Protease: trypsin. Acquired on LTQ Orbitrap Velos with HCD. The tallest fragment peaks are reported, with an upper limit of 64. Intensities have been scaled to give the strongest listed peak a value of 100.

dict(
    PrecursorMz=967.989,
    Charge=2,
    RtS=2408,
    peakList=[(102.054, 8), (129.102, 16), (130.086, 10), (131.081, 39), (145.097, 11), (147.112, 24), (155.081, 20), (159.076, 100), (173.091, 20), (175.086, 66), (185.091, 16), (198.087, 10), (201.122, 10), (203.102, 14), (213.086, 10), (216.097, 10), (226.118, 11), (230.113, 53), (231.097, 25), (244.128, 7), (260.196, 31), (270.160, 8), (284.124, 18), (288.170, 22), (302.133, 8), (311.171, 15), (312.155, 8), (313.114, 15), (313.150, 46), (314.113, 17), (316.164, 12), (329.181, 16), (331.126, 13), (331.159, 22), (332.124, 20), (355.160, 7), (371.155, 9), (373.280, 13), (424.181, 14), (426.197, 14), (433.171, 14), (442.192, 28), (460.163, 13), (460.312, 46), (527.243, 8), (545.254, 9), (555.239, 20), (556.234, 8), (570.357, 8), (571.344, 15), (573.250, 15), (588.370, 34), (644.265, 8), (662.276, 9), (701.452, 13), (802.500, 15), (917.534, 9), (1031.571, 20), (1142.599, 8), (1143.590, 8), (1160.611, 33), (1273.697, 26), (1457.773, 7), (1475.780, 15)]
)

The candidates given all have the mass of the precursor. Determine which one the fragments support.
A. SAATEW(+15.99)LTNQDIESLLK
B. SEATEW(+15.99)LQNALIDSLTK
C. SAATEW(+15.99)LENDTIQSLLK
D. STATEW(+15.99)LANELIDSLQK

Candidate C: SAATEW(+15.99)LENDTIQSLLK. Ion types: b and y; matched: 11 for A, 1 for B, 16 for C and 1 for D.

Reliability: fairly confident
Fragment annotation:
y1 147.112
y2 260.196
y3 373.280
y4 460.312
y5 588.370
y6 701.452
y7 802.500
y8 917.534
y9 1031.571
y10 1160.611
y11 1273.697
y12 1475.780
b2 159.076
b3 230.113
b4 331.159
b6 662.276
y1-H2O 129.102
y1-NH3 130.086
y5-H2O 570.357
y5-NH3 571.344
y10-H2O 1142.599
y10-NH3 1143.590
b4-H2O 313.150
b5-H2O 442.192
b6-H2O 644.265
a2 131.081
int. AT-CO 145.097
int. AT-H2O 155.081
int. AT 173.091
int. QS-H2O 198.087
int. SL 201.122
int. TE-CO 203.102
int. TE-H2O 213.086
int. QS 216.097
int. AAT-H2O 226.118
int. TE 231.097
int. AAT 244.128
int. ATE-H2O 284.124
int. W(+15.99)L-CO 288.170
int. ATE 302.133
int. IQS-H2O 311.171
int. NDT-H2O 313.114
int. EW(+15.99)-H2O 314.113
int. W(+15.99)L 316.164
int. IQS 329.181
int. NDT 331.126
int. EW(+15.99) 332.124
int. TEW(+15.99) 433.171
int. ENDT 460.163
E immonium 102.054